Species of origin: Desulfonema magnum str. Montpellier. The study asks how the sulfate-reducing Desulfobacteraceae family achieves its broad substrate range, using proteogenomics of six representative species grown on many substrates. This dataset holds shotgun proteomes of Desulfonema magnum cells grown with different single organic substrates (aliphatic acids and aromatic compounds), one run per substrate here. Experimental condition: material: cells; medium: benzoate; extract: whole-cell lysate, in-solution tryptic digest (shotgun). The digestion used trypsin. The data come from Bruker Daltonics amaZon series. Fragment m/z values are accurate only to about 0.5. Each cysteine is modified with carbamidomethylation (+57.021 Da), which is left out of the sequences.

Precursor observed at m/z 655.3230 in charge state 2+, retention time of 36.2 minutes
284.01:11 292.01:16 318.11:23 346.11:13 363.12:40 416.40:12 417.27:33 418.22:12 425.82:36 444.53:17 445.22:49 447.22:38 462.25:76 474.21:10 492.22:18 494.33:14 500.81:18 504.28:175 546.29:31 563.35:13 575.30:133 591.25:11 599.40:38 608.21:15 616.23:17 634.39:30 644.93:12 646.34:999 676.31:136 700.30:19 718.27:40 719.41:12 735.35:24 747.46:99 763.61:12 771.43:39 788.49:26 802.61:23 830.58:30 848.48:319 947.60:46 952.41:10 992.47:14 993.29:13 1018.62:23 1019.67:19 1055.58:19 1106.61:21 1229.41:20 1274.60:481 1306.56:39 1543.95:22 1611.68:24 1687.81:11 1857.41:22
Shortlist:
- QYAVTATAGENGK - very high
PTMs: none
Theoretical neutral mass: 1308.6310 Da
Error: +0.3 ppm
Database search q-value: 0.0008
Peak annotations: 318.11 y3; 447.22 y4; 504.28 y5; 575.30 y6; 676.31 y7; 747.46 y8; 848.48 y9; 947.60 y10; 1018.62 y11; 363.12 b3; 462.25 b4; 563.35 b5; 634.39 b6; 735.35 b7; 992.47 b10; 1106.61 b11; 445.22 b4-17; 546.29 b5-17; 718.27 b7-17; 788.49 b8-18; 646.34 p-18(2+); 719.41 b7-17+i; 1019.67 y11+i